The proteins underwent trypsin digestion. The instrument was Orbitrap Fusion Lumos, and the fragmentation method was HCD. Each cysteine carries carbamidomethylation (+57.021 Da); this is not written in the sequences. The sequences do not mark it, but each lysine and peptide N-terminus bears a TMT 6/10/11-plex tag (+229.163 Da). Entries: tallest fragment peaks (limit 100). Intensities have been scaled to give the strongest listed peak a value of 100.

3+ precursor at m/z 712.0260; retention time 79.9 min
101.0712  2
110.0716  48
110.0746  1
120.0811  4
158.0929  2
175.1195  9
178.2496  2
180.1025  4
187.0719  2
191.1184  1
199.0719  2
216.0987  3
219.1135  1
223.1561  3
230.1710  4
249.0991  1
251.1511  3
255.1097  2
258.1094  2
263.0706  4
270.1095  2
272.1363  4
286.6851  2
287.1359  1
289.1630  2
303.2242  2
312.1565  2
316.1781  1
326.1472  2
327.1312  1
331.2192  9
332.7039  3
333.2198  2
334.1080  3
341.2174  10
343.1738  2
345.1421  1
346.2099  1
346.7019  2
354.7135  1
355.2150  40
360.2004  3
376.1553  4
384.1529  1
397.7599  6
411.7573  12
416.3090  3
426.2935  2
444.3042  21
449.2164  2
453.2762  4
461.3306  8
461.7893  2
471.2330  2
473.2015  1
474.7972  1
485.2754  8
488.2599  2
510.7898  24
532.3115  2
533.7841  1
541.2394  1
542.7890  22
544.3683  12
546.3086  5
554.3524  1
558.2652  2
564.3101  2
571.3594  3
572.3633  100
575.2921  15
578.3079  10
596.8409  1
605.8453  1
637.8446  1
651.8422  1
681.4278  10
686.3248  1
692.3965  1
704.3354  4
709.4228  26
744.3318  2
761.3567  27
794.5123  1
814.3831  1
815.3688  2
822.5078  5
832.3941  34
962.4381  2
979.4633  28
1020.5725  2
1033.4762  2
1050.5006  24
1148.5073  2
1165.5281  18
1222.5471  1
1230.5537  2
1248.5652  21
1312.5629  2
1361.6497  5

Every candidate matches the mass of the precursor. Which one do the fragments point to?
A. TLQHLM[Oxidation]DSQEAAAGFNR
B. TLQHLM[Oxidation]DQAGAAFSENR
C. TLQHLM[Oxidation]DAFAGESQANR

Candidate C. The matched b and y ions number 14 for A, 14 for B and 23 for C.

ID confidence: very high
Identified fragments:
101.0712: immonium Q
110.0716: immonium H
120.0811: immonium F
158.0929: y1-NH3
175.1195: y1
187.0719: int. DA
191.1184: int. AF-CO
216.0987: int. SQ
219.1135: int. AF
223.1561: int. HL-CO
230.1710: intact tag
251.1511: int. HL
258.1094: int. AGE
263.0706: int. M[Oxidation]D
272.1363: y2-NH3
287.1359: int. SQA
289.1630: y2
303.2242: a1
327.1312: int. ESQ-H2O
331.2192: b1
334.1080: int. M[Oxidation]DA
343.1738: y3-NH3
345.1421: int. ESQ
346.2099: b4-H2O++
346.7019: b4-NH3++
355.2150: b4++
360.2004: y3
376.1553: int. LM[Oxidation]D
411.7573: b5++
416.3090: a2
426.2935: b2-H2O
444.3042: b2
471.2330: y4-NH3
485.2754: b6++
488.2599: y4
533.7841: b7-H2O++
542.7890: b7++
544.3683: a3
554.3524: b3-H2O
558.2652: y5-NH3
572.3633: b3
575.2921: y5
578.3079: b8++
651.8422: b9++
681.4278: a4
686.3248: y6-H2O
692.3965: b4-NH3
704.3354: y6
709.4228: b4
744.3318: y7-NH3
761.3567: y7
794.5123: a5
814.3831: y8-H2O
815.3688: y8-NH3
822.5078: b5
832.3941: y8
962.4381: y9-NH3
979.4633: y9
1020.5725: b7-CH4SO
1033.4762: y10-NH3
1050.5006: y10
1148.5073: y11-NH3
1165.5281: y11
1248.5652: y12-CH4SO
1312.5629: y12
1361.6497: y13-CH4SO